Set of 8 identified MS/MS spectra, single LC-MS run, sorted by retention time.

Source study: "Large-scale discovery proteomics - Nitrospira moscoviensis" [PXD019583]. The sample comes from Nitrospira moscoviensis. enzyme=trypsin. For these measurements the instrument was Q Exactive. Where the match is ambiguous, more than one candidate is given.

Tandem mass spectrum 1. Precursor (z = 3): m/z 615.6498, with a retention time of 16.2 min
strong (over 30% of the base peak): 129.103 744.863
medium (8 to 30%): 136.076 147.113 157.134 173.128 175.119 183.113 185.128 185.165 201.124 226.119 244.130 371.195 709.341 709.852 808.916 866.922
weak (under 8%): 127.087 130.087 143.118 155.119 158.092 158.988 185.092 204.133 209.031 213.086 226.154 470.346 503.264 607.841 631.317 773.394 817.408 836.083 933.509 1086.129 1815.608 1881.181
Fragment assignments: y1 +R 175.119; y4 +EQA 503.264; y5 +Q 631.317; y6 +W 817.408; y11 2+ 709.341; y12 2+ +A 744.863; y13 2+ +K 808.916; y1-NH3 158.092; a2 201.124
Top candidate: LDKAESDRLWQEQAR
Est. probability: 99%
Organism: Nitrospira moscoviensis
Stretches of unproven order: L1-D2, E5-L9, E12-A14

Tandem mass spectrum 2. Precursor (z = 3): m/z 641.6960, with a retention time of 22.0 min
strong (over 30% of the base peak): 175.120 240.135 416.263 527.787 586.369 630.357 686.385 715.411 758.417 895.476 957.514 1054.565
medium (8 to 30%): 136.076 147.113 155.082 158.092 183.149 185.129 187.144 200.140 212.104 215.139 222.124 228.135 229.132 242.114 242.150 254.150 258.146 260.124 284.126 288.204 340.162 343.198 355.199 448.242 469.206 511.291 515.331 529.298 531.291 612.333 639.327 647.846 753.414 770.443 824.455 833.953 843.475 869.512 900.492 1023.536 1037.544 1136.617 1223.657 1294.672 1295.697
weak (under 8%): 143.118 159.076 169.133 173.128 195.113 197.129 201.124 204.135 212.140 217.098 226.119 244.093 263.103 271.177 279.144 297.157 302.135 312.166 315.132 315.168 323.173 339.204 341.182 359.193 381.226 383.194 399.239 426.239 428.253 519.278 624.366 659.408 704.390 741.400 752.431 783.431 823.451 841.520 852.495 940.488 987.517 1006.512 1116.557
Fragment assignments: y1 +R 175.120; y2 +L 288.204; y3 +Q 416.263; y4 +V 515.331; y5 +A 586.369; y6 +E 715.411; y7 +Q 843.475; y8 +G 900.492; y9 +G 957.514; y10 +P 1054.565; y10 2+ 527.787; b4 428.253; b5 +T 529.298; b7 +IQ 770.443; b8 +V 869.512; y1-NH3 158.092; y2-NH3 271.177; y3-NH3 399.239; y9-NH3 940.488; y10-NH3 1037.544; y10-NH3 2+ 519.278; y11-NH3 1136.617; b5-H2O 511.291; b7-H2O 752.431; b7-NH3 753.414; a8 841.520; int(PG) 155.082; int(VP-CO) 169.133; int(TI-CO) 187.144; int(VP) 197.129; int(QV-CO) 200.140; int(PGG) 212.104; int(TI) 215.139; int(QV) 228.135; int(IQ) 242.150; int(VPG) 254.150; int(AET-H2O) 284.126; int(AET) 302.135; int(GQE) 315.132; int(PGGQ) 340.162; int(TIQ) 343.198; int(PGGQE) 469.206
Top candidate: KVAETIQVPGGQEAVQLR
Est. probability: 99%
Organism: Nitrospira moscoviensis
Stretches of unproven order: K1-E4, I6-Q7

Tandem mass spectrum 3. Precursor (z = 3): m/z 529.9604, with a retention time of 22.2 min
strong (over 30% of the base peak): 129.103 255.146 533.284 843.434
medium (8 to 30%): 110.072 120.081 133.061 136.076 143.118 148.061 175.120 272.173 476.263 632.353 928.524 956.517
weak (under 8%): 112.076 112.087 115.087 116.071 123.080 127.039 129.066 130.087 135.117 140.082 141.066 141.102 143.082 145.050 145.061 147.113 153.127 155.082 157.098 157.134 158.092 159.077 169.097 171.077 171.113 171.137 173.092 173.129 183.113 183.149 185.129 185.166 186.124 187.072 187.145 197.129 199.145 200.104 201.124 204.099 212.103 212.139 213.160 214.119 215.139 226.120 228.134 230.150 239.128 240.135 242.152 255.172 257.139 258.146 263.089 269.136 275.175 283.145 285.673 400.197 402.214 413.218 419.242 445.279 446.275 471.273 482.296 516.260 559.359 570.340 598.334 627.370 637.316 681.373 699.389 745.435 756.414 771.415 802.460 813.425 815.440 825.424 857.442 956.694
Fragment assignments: y1 +R 175.120; y2 +P 272.173; y3 +F 419.242; y4 +G 476.263; y5 +G 533.284; y6 +V 632.353; y7 +L 745.435; y8 +G 802.460; b2 +AG 129.066; b4 +DR 400.197; b6 +VV 598.334; b9 +TSG 843.434; b10 +L 956.517; y1-NH3 158.092; y2-NH3 255.146; y3-NH3 402.214; y5-NH3 516.260; b7-H2O 681.373; b9-H2O 825.424; b9-H2O 2+ 413.218; a6 570.340; a9 815.440; a10 928.524; int(VG-CO) 129.103; int(GL-CO) 143.118; int(SG) 145.061; int(VG) 157.098; int(GL) 171.113; int(VT-CO) 173.129; int(VT-H2O) 183.113; int(LV-CO) 185.166; int(VV) 199.145; int(VT) 201.124; int(LV) 213.160; int(VGG) 214.119; int(SGL-H2O) 240.135; int(SGL) 258.146; Imm-R-NH3 112.087; Imm-F 120.081
Top candidate: AGDRVVTSGLVGGFPR
Est. probability: 99%
Organism: Nitrospira moscoviensis
Stretches of unproven order: A1-G2, D3-R4, T7-S8

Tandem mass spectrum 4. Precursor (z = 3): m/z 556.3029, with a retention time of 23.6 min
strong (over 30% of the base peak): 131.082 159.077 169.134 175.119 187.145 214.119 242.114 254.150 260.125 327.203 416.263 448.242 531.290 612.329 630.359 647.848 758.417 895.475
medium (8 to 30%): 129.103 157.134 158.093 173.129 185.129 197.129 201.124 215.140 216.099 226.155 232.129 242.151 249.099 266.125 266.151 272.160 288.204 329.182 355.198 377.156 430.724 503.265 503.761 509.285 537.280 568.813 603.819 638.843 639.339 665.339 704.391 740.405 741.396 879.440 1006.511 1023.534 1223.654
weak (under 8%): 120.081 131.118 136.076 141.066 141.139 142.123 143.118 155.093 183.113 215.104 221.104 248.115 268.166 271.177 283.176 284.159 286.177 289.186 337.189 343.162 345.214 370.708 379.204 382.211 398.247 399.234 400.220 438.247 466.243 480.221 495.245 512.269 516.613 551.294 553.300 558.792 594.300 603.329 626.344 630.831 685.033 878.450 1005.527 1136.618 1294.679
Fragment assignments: y1 +R 175.119; y2 +L 288.204; y3 +Q 416.263; y4 +D 531.290; y4 2+ 266.151; y5 +V 630.359; y6 +Q 758.417; y7 +H 895.475; y7 2+ 448.242; y8 +Q 1023.534; y8 2+ 512.269; y10 +SL 1223.654; y10 2+ 612.329; y11 +A 1294.679; y11 2+ 647.848; y12 2+ +I 704.391; b2 +TG 159.077; b3 +T 260.125; b11 1136.618; b11 2+ 568.813; y1-NH3 158.093; y2-NH3 271.177; y3-NH3 399.234; y6-H2O 740.405; y6-NH3 741.396; y6-H2O 2+ 370.708; y7-NH3 878.450; y8-H2O 1005.527; y8-NH3 1006.511; y8-H2O 2+ 503.265; y8-NH3 2+ 503.761; y10-H2O 2+ 603.329; y10-NH3 2+ 603.819; y11-H2O 2+ 638.843; y11-NH3 2+ 639.339; b2-H2O 141.066; b3-H2O 242.114; b4-H2O 355.198; a2 131.082; a3 232.129; int(IA-CO) 157.134; int(SL-CO) 173.129; int(SL-H2O) 183.113; int(IA) 185.129; int(TI-CO) 187.145; int(TI-H2O) 197.129; int(SL) 201.124; int(VD) 215.104; int(TI) 215.140; int(LQ) 242.151; int(GTI-H2O) 254.150; int(QH) 266.125; int(TIA-H2O) 268.166; int(GTI) 272.160; int(TIA) 286.177; int(SLQ) 329.182; int(QVD) 343.162; int(ASLQ) 400.220; int(SLQH) 466.243; int(HQVD) 480.221
Top candidate: TGTIASLQHQVDQLR
Est. probability: 99%
Organism: Nitrospira moscoviensis
Stretches of unproven order: T1-G2, S6-L7

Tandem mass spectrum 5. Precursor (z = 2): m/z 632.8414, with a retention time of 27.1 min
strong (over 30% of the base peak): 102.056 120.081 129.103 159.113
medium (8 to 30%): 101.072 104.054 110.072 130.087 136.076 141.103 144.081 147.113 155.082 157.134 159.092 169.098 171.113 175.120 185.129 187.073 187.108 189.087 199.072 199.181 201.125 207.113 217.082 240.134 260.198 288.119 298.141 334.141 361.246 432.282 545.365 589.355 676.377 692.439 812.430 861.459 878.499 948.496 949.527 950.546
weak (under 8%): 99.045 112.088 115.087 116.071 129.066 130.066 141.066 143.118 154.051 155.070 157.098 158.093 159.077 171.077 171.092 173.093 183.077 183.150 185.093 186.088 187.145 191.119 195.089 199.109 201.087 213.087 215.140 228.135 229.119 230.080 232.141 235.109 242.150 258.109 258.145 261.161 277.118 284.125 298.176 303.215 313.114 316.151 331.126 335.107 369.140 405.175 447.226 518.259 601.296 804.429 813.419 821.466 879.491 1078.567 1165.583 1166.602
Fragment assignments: y1 +K 147.113; y2 +I 260.198; y3 +T 361.246; y4 +A 432.282; y5 +L 545.365; y6 +F 692.439; y7 +E 821.466; y8 +G 878.499; y9 +A 949.527; y10 +E 1078.567; b2 +VS 187.108; b3 +E 316.151; y1-H2O 129.103; y1-NH3 130.087; b2-H2O 169.098; b3-H2O 298.141; a2 159.113; int(EAG) 258.109; int(SEA) 288.119; int(GEF) 334.141; int(AGEF) 405.175; int(GEFL) 447.226; Imm-E 102.056; Imm-F 120.081
Top candidate: VSEAGEFLATIK
Est. probability: 90%
Organism: Nitrospira moscoviensis
Stretches of unproven order: V1-S2

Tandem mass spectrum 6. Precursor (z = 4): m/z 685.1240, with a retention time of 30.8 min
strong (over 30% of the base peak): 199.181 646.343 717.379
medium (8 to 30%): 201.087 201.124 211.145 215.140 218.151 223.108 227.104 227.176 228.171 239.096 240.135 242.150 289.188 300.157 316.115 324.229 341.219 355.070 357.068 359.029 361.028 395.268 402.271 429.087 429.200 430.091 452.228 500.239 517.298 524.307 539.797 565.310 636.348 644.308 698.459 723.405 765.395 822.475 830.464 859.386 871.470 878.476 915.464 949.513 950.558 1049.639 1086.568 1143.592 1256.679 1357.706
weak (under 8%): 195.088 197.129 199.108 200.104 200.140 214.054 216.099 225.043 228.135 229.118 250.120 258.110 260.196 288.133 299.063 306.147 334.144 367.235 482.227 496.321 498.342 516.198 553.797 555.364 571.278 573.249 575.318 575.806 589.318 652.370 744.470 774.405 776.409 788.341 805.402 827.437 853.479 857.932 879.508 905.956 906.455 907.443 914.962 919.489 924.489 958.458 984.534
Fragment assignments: y2 +AK 218.151; y3 +A 289.188; y4 +L 402.271; y5 +D 517.298; y6 +E 646.343; y7 +A 717.379; y8 +I 830.464; b2 +VK 228.171; b9 950.558; b10 +V 1049.639; y2-H2O 200.140; y2-NH3 201.124; b2-NH3 211.145; b7-H2O 2+ 367.235; int(DAI) 300.157; int(AED) 316.115; int(PLL) 324.229; int(PLLA) 395.268; int(IAED) 429.200; int(PLLAE) 524.307; int(PLLAEQ) 652.370
Top candidate: VKPLLAEQAVSQKDVDDAIAEDLAAK
Est. probability: 90%
Organism: Nitrospira moscoviensis
Stretches of unproven order: V1-K2, P3-A9, S11-A18, A25-K26

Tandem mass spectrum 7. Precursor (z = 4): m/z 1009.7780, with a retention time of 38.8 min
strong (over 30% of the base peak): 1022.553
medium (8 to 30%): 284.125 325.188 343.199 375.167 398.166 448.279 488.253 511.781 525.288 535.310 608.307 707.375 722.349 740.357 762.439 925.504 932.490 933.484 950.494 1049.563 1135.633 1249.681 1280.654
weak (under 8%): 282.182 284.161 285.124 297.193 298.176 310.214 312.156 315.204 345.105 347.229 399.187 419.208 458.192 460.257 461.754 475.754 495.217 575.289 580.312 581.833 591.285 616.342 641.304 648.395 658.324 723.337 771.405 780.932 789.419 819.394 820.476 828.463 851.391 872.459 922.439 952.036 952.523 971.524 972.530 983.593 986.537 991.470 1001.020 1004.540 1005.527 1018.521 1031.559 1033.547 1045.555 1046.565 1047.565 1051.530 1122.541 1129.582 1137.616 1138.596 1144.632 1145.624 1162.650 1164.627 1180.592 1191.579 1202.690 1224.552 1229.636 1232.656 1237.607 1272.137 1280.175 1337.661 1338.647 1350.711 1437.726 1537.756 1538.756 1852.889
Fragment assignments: y3 +LSK 347.229; y4 +T 448.279; y5 +S 535.310; y6 +L 648.395; y7 +N 762.439; y8 +Y 925.504; y9 +P 1022.553; y9 2+ 511.781; y10 +L 1135.633; y12 +TN 1350.711; y20 2+ 1129.582; y22 2+ +VT 1229.636; y26 2+ 1437.726; b4 343.199; b8 740.357; b10 +PI 950.494; b11 +V 1049.563; b12 +L 1162.650; b13 +S 1249.681; y9-H2O 1004.540; y11-H2O 2+ 616.342; b4-H2O 325.188; b7-H2O 608.307; b8-H2O 722.349; b8-NH3 723.337; b9-H2O 819.394; b10-H2O 932.490; b10-NH3 933.484; b11-H2O 1031.559; b12-H2O 1144.632; b12-NH3 1145.624; b13-NH3 1232.656; b21-NH3 2+ 1045.555; a4 315.204; prec-NH3 4+ 1005.527; int(PAD) 284.125; int(PIV) 310.214; int(PYN) 375.167; int(PADN) 398.166; int(NLPY) 488.253
Top candidate: IAGTPADNPIVLSEVTVTATRYEEASTNLPYNLSTLSK
Est. probability: 99%
Organism: Nitrospira moscoviensis
Stretches of unproven order: I1-T4, P5-N8, P9-I10, E14-T16, V17-T18, A19-S26, T27-N28, L36-K38

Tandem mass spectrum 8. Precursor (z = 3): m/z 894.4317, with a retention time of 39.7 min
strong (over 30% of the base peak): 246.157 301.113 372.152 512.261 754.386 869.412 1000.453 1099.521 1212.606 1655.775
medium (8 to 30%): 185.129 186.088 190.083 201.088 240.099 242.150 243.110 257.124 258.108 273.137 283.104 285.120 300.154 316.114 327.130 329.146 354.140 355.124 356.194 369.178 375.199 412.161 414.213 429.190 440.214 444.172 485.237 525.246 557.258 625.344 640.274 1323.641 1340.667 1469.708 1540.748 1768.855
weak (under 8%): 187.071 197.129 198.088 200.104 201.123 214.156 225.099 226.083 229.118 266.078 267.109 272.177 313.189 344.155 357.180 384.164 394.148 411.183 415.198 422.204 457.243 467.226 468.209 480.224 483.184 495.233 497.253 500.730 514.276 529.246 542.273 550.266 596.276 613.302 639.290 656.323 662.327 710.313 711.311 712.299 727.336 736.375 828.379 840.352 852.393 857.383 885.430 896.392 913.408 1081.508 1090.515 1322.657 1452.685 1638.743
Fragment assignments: y2 +AR 246.157; y3 +E 375.199; y4 +H 512.261; y5 +I 625.344; y6 +E 754.386; y7 +D 869.412; y8 +M 1000.453; y8 2+ 500.730; y9 +V 1099.521; y9 2+ 550.266; y10 +I 1212.606; y11 +Q 1340.667; y12 +E 1469.708; y13 +A 1540.748; y14 +D 1655.775; y15 +L 1768.855; b3 +DGQ 301.113; b4 +A 372.152; b5 +L 485.237; b7 +QN 727.336; y4-NH3 495.233; y6-H2O 736.375; y7-NH3 852.393; y9-H2O 1081.508; y11-H2O 1322.657; y11-NH3 1323.641; y11-NH3 2+ 662.327; y12-NH3 1452.685; y14-NH3 1638.743; y18-NH3 2+ 1090.515; b3-H2O 283.104; b4-H2O 354.140; b4-NH3 355.124; b5-H2O 467.226; b5-NH3 468.209; b7-NH3 710.313; b8-NH3 896.392; a4 344.155; a5 457.243; int(AL) 185.129; int(GQ) 186.088; int(DA) 187.071; int(QA) 200.104; int(AE) 201.088; int(LD-CO) 201.123; int(LQ-CO) 214.156; int(LD) 229.118; int(EQ-H2O) 240.099; int(LQ) 242.150; int(QN) 243.110; int(GQA) 257.124; int(EQ) 258.108; int(HE) 267.109; int(LDA) 300.154; int(QAL) 313.189; int(DAE) 316.114; int(AEQ) 329.146; int(LQN) 356.194; int(NWL) 414.213; int(WLD) 415.198; int(QNW) 429.190; int(DAEQ) 444.172; int(LQNW) 542.273
Top candidate: DGQALQNWLDAEQIVMDEIHEAR
Est. probability: 99%
Organism: Nitrospira moscoviensis
Stretches of unproven order: D1-Q3, Q6-N7, A22-R23